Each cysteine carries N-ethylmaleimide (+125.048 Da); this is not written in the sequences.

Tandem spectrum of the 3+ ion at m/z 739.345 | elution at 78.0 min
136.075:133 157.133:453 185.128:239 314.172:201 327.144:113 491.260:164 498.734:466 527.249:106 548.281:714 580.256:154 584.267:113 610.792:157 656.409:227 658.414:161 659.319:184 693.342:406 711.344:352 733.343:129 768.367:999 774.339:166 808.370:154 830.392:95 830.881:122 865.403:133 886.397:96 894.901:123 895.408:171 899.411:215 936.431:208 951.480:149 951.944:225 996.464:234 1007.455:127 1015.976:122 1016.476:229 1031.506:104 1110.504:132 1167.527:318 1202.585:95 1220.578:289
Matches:
  ALELELDQIGGGPMGYGSAASR + an aluminium ion in place of three protons (+23.958 Da) (site open) - 90%
Marked peaks: 136.075 immonium Y | 157.133 a2 | 185.128 b2 | 314.172 b3 | 491.260 y5 | 498.734 y10(2+) | 527.249 y11(2+) | 548.281 y6 | 584.267 y13(2+) | 693.342 y7-18 | 711.344 y7 | 733.343 prec-18(3+) | 768.367 y8 | 774.339 y16(2+) | 808.370 b7 | 830.881 y17(2+) | 886.397 y18-18(2+) | 899.411 y9 | 936.431 b8 | 951.944 y19(2+) | 996.464 y10 | 1007.455 y20-18(2+) | 1031.506 b9-18 | 1110.504 y12 | 1167.527 y13 | 1220.578 b12

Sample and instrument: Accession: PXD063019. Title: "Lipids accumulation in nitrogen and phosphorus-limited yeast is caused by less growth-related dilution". Species in the dataset: Yarrowia lipolytica and Rhodotorula toruloides. Sample details: strain: IFO0880; material: cells; method: label-free data-dependent acquisition, Orbitrap Fusion Lumos. Proteins were cut into peptides with trypsin. Frag. method: HCD.